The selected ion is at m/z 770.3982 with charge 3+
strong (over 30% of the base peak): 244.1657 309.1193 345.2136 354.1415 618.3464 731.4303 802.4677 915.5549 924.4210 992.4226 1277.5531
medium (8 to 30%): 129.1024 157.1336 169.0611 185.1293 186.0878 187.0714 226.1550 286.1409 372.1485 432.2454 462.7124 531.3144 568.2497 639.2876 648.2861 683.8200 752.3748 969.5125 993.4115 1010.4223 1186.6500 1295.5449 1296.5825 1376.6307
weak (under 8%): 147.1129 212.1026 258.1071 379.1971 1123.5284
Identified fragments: 147.11 -> y1 +K | 244.17 -> y2 +P | 345.21 -> y3 +T | 432.25 -> y4 +S | 531.31 -> y5 +V | 618.35 -> y6 +S | 731.43 -> y7 +L | 802.47 -> y8 +A | 915.55 -> y9 +L | 969.51 -> y19^2+ | 187.07 -> b2 +EG | 258.11 -> b3 +A | 372.15 -> b4 +N | 648.29 -> b13^2+ | 129.10 -> y1-18 | 226.16 -> y2-18 | 169.06 -> b2-18 | 354.14 -> b4-18 | 992.42 -> b10-18 | 993.41 -> b10-17 | 1277.55 -> b13-18 | 639.29 -> b13-18^2+ | 1376.63 -> b14-18 | 157.13 -> internal AI-28 | 185.13 -> internal AI | 186.09 -> internal AN | 212.10 -> internal NP | 286.14 -> internal IGD | 568.25 -> internal PGFHE
Peptide call: EGANPGFHEAIGDVLALSVSTPK
Estimated confidence: 99%
Molecular formula: C102H161N27O34
Matched intensity: 80%
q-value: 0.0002
Protein: Angiotensin-converting enzyme (ACE, P12821)
Protein positions: 1008-1030
Protein's organism: Homo sapiens

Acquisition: Taxonomy: Homo sapiens. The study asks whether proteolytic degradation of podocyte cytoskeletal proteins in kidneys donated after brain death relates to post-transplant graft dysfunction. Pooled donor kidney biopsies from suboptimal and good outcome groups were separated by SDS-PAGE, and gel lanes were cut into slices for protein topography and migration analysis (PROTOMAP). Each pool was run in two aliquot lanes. Conditions of this sample: run type: fraction series; material: kidney cortex biopsy, pooled; fraction: gel slice 05. The sample was digested using trypsin. MS/MS acquired on Q Exactive HF.